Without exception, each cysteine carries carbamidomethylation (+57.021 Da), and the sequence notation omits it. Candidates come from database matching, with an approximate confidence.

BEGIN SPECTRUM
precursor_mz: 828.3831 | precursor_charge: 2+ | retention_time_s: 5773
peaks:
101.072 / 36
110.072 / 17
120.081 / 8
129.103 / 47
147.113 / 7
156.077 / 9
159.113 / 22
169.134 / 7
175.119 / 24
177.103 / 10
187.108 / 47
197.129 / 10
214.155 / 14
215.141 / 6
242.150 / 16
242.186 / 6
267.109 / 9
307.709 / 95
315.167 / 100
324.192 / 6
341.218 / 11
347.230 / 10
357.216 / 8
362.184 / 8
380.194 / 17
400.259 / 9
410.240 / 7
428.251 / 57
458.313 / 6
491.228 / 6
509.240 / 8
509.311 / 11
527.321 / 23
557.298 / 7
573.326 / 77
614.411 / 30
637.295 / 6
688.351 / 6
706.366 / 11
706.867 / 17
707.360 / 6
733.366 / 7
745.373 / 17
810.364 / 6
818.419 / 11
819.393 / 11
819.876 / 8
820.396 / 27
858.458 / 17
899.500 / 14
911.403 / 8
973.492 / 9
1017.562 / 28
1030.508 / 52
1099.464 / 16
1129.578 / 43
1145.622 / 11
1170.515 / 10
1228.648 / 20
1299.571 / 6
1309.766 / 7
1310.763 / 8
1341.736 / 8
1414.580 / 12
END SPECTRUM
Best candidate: KLDEAGMTEETFER
Confidence: good
Alternative assignments: none close
Modifications: none
Formula: C69H110N18O27S
Calculated mass: 1654.7509 Da
Error: +0.5 ppm
Intensity explained: 11%
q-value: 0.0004
Protein match: RAF-like serine/threonine-protein kinase PRAF (PRAF, A0A2R6XIK6)
Neutral mass: 1654.752 Da
Fragment annotation: 175.12 -> y1, 1099.46 -> y9, 1414.58 -> y12, 819.39 -> precursor-H2O^2, 1170.52 -> y10, 911.40 -> y7, 819.88 -> precursor-NH3^2, 357.22 -> b3, 120.08 -> imm(F), 557.30 -> b5, 1299.57 -> y11, 242.19 -> b2, 810.36 -> y6
Probable second peptide in the scan: SVQIVVGDLGDPESLK (2+), giving 147.11 -> y1, 187.11 -> b2, 315.17 -> b3, 347.23 -> y3, 428.25 -> b4, 527.32 -> b5, 573.33 -> y5, 688.35 -> y6, 745.37 -> y7, 858.46 -> y8, 1030.51 -> y10, 1129.58 -> y11, 1228.65 -> y12, 1341.74 -> y13

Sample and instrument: Biological source: Marchantia polymorpha. The protein sample was treated with trypsin for digestion. Acquisition details: instrument Q Exactive, fragmentation HCD.